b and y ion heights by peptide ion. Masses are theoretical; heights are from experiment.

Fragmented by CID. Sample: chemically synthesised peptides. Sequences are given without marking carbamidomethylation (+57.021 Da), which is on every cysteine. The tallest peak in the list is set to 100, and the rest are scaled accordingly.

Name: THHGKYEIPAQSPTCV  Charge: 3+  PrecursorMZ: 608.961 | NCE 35
217.1008 = 1 = b_4(2+)
239.1139 = 2 = b_2
278.1169 = 11 = y_2
281.1483 = 1 = b_5(2+)
362.6799 = 1 = b_6(2+)
376.1728 = 2 = b_3
379.1646 = 2 = y_3
427.2012 = 2 = b_7(2+)
433.1942 = 1 = b_4
476.2173 = 22 = y_4
483.7432 = 62 = b_8(2+)
532.2696 = 2 = b_9(2+)
563.2494 = 26 = y_5
567.7881 = 12 = b_10(2+)
631.8174 = 57 = b_11(2+)
675.3335 = 65 = b_12(2+)
691.3079 = 3 = y_6
723.8599 = 5 = b_13(2+)
724.3525 = 5 = b_6
725.3558 = 2 = y_13(2+)
762.3451 = 2 = y_7
774.3837 = 63 = b_14(2+)
793.8852 = 4 = y_14(2+)
853.3951 = 1 = b_7
854.3990 = 100 = b_15(2+)
859.3978 = 20 = y_8
862.4147 = 1 = y_15(2+)
966.4792 = 4 = b_8
972.4819 = 1 = y_9
1063.5320 = 1 = b_9
1101.5245 = 1 = y_10
1264.5878 = 1 = y_11

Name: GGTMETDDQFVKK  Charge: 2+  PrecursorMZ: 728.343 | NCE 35
216.0979 = 3 = b_3
275.2078 = 15 = y_2
347.1384 = 5 = b_4
374.2762 = 9 = y_3
440.2322 = 5 = y_7(2+)
476.1810 = 6 = b_5
521.3446 = 14 = y_4
555.2773 = 11 = y_9(2+)
577.2286 = 4 = b_6
620.7975 = 49 = y_10(2+)
649.4032 = 74 = y_5
655.2901 = 1 = b_12(2+)
671.3214 = 32 = y_11(2+)
692.2556 = 18 = b_7
699.8321 = 9 = y_12(2+)
764.4301 = 56 = y_6
807.2825 = 32 = b_8
879.4570 = 40 = y_7
935.3411 = 4 = b_9
980.5048 = 100 = y_8
1082.4095 = 6 = b_10
1109.5474 = 52 = y_9
1181.4779 = 15 = b_11
1240.5878 = 9 = y_10
1309.5729 = 8 = b_12
1341.6355 = 1 = y_11

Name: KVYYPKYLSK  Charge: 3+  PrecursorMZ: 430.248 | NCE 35
147.1128 = 5 = y_1
174.1181 = 1 = y_3(2+)
196.1206 = 1 = b_3(2+)
228.1707 = 1 = b_2
234.1448 = 7 = y_2
255.6497 = 7 = y_4(2+)
319.6972 = 1 = y_5(2+)
347.2289 = 9 = y_3
368.2236 = 11 = y_6(2+)
390.2262 = 2 = b_6(2+)
391.2340 = 4 = b_3
449.7553 = 14 = y_7(2+)
471.7578 = 2 = b_7(2+)
510.2922 = 34 = y_4
528.2999 = 4 = b_8(2+)
531.2869 = 54 = y_8(2+)
554.2973 = 15 = b_4
571.8159 = 20 = b_9(2+)
580.8212 = 100 = y_9(2+)
638.3872 = 4 = y_5
651.3501 = 5 = b_5
735.4399 = 23 = y_6
779.4450 = 2 = b_6
898.5033 = 6 = y_7
942.5084 = 1 = b_7
1055.5924 = 1 = b_8
1061.5667 = 1 = y_8

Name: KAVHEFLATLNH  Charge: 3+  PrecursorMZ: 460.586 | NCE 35
150.1075 = 1 = b_3(2+)
156.0768 = 11 = y_1
192.1055 = 1 = y_3(2+)
200.1394 = 1 = b_2
218.6370 = 2 = b_4(2+)
242.6293 = 5 = y_4(2+)
270.1197 = 9 = y_2
278.1479 = 5 = y_5(2+)
283.1583 = 16 = b_5(2+)
299.2078 = 1 = b_3
334.6899 = 16 = y_6(2+)
356.6925 = 58 = b_6(2+)
383.2037 = 19 = y_3
408.2242 = 6 = y_7(2+)
413.2345 = 88 = b_7(2+)
436.2667 = 21 = b_4
472.7455 = 2 = y_8(2+)
484.2514 = 54 = y_4
499.2769 = 20 = b_9(2+)
541.2749 = 9 = y_9(2+)
555.2885 = 100 = y_5
565.3093 = 12 = b_5
590.8091 = 9 = y_10(2+)
612.8404 = 10 = b_11(2+)
626.3276 = 44 = y_11(2+)
668.3726 = 37 = y_6
712.3777 = 14 = b_6
815.4410 = 9 = y_7
825.4617 = 7 = b_7
896.4988 = 3 = b_8
944.4836 = 2 = y_8
997.5466 = 1 = b_9
1081.5425 = 1 = y_9
1110.6306 = 1 = b_10

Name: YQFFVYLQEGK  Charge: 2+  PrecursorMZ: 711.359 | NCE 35
204.1343 = 1 = y_2
292.1292 = 29 = b_2
333.1768 = 4 = y_3
369.1951 = 2 = y_6(2+)
439.1976 = 17 = b_3
461.2354 = 10 = y_4
565.7977 = 4 = y_9(2+)
574.3195 = 14 = y_5
586.2660 = 9 = b_4
629.8270 = 78 = y_10(2+)
685.3344 = 19 = b_5
737.3828 = 50 = y_6
836.4512 = 28 = y_7
848.3978 = 10 = b_6
961.4818 = 9 = b_7
983.5197 = 44 = y_8
1089.5404 = 6 = b_8
1130.5880 = 100 = y_9
1218.5830 = 4 = b_9
1258.6466 = 5 = y_10
1275.6045 = 8 = b_10

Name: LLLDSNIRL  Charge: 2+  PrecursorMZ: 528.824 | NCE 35
227.1754 = 52 = b_2
258.1686 = 1 = y_4(2+)
288.2030 = 10 = y_2
340.2595 = 11 = b_3
359.1981 = 1 = y_6(2+)
401.2871 = 6 = y_3
415.7402 = 23 = y_7(2+)
455.2864 = 14 = b_4
463.2769 = 31 = b_8(2+)
472.2822 = 12 = y_8(2+)
515.3300 = 10 = y_4
542.3184 = 2 = b_5
602.3621 = 21 = y_5
656.3614 = 2 = b_6
717.3890 = 38 = y_6
769.4454 = 3 = b_7
830.4730 = 100 = y_7
925.5466 = 4 = b_8
943.5571 = 3 = y_8

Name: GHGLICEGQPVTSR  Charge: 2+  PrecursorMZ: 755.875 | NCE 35
252.1091 = 10 = b_3
262.1510 = 9 = y_2
363.1987 = 15 = y_3
365.1932 = 23 = b_4
384.1789 = 1 = b_7(2+)
412.6896 = 1 = b_8(2+)
437.2249 = 2 = y_8(2+)
462.2671 = 8 = y_4
478.2773 = 39 = b_5
525.2453 = 3 = b_10(2+)
559.3198 = 96 = y_5
573.7822 = 4 = y_10(2+)
625.3033 = 4 = b_12(2+)
630.3243 = 1 = y_11(2+)
638.3079 = 16 = b_6
658.8350 = 5 = y_12(2+)
687.3784 = 11 = y_6
727.3644 = 15 = y_13(2+)
744.3999 = 41 = y_7
767.3505 = 14 = b_7
824.3719 = 8 = b_8
873.4424 = 23 = y_8
952.4305 = 69 = b_9
1033.4731 = 100 = y_9
1049.4833 = 1 = b_10
1146.5571 = 48 = y_10
1148.5518 = 21 = b_11
1249.5994 = 4 = b_12
1259.6412 = 11 = y_11
1316.6627 = 51 = y_12
1336.6315 = 5 = b_13

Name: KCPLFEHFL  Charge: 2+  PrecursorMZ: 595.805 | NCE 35
250.1385 = 1 = b_4(2+)
273.1396 = 1 = y_4(2+)
279.1703 = 10 = y_2
289.1329 = 17 = b_2
346.6738 = 1 = y_5(2+)
386.1856 = 1 = b_3
388.1940 = 1 = b_6(2+)
403.2158 = 1 = y_6(2+)
416.2292 = 10 = y_3
451.7422 = 3 = y_7(2+)
456.7234 = 62 = b_7(2+)
499.2697 = 4 = b_4
530.2577 = 100 = b_8(2+)
531.7575 = 44 = y_8(2+)
545.2719 = 9 = y_4
646.3381 = 5 = b_5
692.3402 = 10 = y_5
775.3807 = 12 = b_6
805.4243 = 3 = y_6
902.4771 = 84 = y_7
912.4396 = 26 = b_7
1059.5081 = 2 = b_8
1062.5077 = 30 = y_8

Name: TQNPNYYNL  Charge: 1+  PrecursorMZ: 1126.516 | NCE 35
344.1565 = 2 = b_3
409.2082 = 1 = y_3
441.2092 = 3 = b_4
555.2521 = 5 = b_5
572.2715 = 4 = y_4
686.3144 = 2 = y_5
718.3155 = 37 = b_6
783.3672 = 100 = y_6
881.3788 = 57 = b_7
897.4101 = 65 = y_7
995.4218 = 34 = b_8
1025.4686 = 1 = y_8

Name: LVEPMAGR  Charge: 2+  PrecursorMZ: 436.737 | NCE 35
175.1190 = 3 = y_1
213.1598 = 51 = b_2
217.6126 = 3 = y_4(2+)
232.1404 = 8 = y_2
266.1390 = 3 = y_5(2+)
303.1775 = 7 = y_3
330.6603 = 17 = y_6(2+)
342.2024 = 36 = b_3
380.1945 = 3 = y_7(2+)
531.2708 = 95 = y_5
570.2956 = 1 = b_5
641.3327 = 1 = b_6
660.3134 = 100 = y_6
698.3542 = 1 = b_7
759.3818 = 5 = y_7

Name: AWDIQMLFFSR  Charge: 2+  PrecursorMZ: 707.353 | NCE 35
258.1237 = 13 = b_2
262.1510 = 24 = y_2
335.1896 = 1 = y_5(2+)
373.1506 = 32 = b_3
409.2194 = 49 = y_3
486.2347 = 22 = b_4
521.2811 = 11 = y_8(2+)
556.2878 = 100 = y_4
614.2933 = 22 = b_5
669.3719 = 40 = y_5
745.3338 = 20 = b_6
800.4124 = 47 = y_6
858.4178 = 53 = b_7
928.4709 = 57 = y_7
1005.4863 = 30 = b_8
1041.5551 = 21 = y_8
1152.5547 = 19 = b_9
1156.5819 = 38 = y_9
1239.5867 = 11 = b_10

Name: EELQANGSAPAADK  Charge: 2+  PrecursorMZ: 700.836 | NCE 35
259.0925 = 4 = b_2
262.1397 = 8 = y_2
330.1716 = 1 = y_7(2+)
333.1768 = 7 = y_3
372.1765 = 5 = b_3
404.2140 = 2 = y_4
415.7038 = 1 = y_9(2+)
451.2223 = 1 = y_10(2+)
500.2351 = 7 = b_4
501.2667 = 100 = y_5
515.2516 = 9 = y_11(2+)
571.7936 = 36 = y_12(2+)
572.3038 = 37 = y_6
636.3149 = 1 = y_13(2+)
659.3359 = 14 = y_7
685.3151 = 9 = b_6
716.3574 = 52 = y_8
742.3366 = 3 = b_7
829.3687 = 6 = b_8
830.4003 = 68 = y_9
900.4058 = 20 = b_9
901.4374 = 76 = y_10
997.4585 = 1 = b_10
1029.4960 = 21 = y_11
1068.4956 = 3 = b_11
1139.5327 = 6 = b_12
1142.5801 = 6 = y_12
1254.5597 = 3 = b_13
1271.6227 = 1 = y_13

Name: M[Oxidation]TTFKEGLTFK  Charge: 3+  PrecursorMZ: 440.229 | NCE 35
147.1128 = 4 = y_1
198.1181 = 3 = y_3(2+)
249.0903 = 28 = b_2
254.6601 = 4 = y_4(2+)
283.1708 = 4 = y_5(2+)
294.1812 = 13 = y_2
313.1544 = 4 = b_5(2+)
347.6921 = 8 = y_6(2+)
377.6756 = 11 = b_6(2+)
395.2289 = 42 = y_3
406.1864 = 5 = b_7(2+)
411.7396 = 22 = y_7(2+)
462.7284 = 3 = b_8(2+)
485.2738 = 41 = y_8(2+)
497.2065 = 3 = b_4
508.3130 = 9 = y_4
535.7977 = 100 = y_9(2+)
565.3344 = 24 = y_5
586.3215 = 58 = y_10(2+)
625.3014 = 3 = b_5
694.3770 = 13 = y_6
754.3440 = 2 = b_6
811.3655 = 2 = b_7
822.4720 = 1 = y_7
924.4495 = 1 = b_8
1025.4972 = 1 = b_9

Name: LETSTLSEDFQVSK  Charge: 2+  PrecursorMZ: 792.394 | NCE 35
234.1448 = 3 = y_2
243.1339 = 4 = b_2
333.2133 = 6 = y_3
344.1816 = 5 = b_3
431.2137 = 1 = b_4
461.2718 = 6 = y_4
470.2245 = 1 = y_8(2+)
532.2613 = 5 = b_5
577.2904 = 2 = y_10(2+)
608.3402 = 9 = y_5
620.8064 = 1 = y_11(2+)
645.3454 = 13 = b_6
671.3303 = 18 = y_12(2+)
723.3672 = 19 = y_6
732.3774 = 5 = b_7
735.8516 = 4 = y_13(2+)
852.4098 = 26 = y_7
861.4200 = 3 = b_8
939.4418 = 100 = y_8
976.4470 = 6 = b_9
1052.5259 = 36 = y_9
1123.5154 = 3 = b_10
1153.5735 = 14 = y_10
1240.6056 = 13 = y_11
1251.5740 = 6 = b_11
1341.6532 = 18 = y_12
1350.6423 = 11 = b_12
1437.6744 = 4 = b_13
1470.6958 = 1 = y_13